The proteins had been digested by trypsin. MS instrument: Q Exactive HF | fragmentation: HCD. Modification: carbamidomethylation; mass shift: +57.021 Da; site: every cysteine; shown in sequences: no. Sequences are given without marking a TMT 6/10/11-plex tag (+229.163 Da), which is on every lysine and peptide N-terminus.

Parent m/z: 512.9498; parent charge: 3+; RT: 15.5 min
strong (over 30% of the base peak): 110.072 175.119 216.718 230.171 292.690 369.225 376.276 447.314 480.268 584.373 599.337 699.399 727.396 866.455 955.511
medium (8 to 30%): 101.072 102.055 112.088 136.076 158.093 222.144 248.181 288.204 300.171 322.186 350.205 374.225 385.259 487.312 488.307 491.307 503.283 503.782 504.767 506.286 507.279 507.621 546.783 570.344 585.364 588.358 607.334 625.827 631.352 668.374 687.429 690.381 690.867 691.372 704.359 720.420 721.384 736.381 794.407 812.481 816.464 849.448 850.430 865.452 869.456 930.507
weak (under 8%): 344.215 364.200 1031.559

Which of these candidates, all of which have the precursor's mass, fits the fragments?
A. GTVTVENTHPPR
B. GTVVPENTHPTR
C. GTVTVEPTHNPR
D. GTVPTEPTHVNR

A, sequence GTVTVENTHPPR.

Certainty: firm, 99%
Annotation:
y1	175.12
immonium H	110.07
whole tag	230.17
y3	369.23
b4	588.36
y1-17	158.09
y4	506.29
b3	487.31
immonium R-17	112.09
b6	816.46
b5	687.43
y7	850.43
prec-17^3	507.28
y6	721.38
b4-18	570.34
y11^2	625.83
immonium E	102.06
y6-17	704.36
b7	930.51
y5	607.33
b8	1031.56
Probably co-isolated: GSPQQIDHAK (3+), giving b2 374.23, y1 376.28, y2 447.31, y3 584.37, b4 599.34, y4 699.40, b5 727.40, y5 812.48, b7 955.51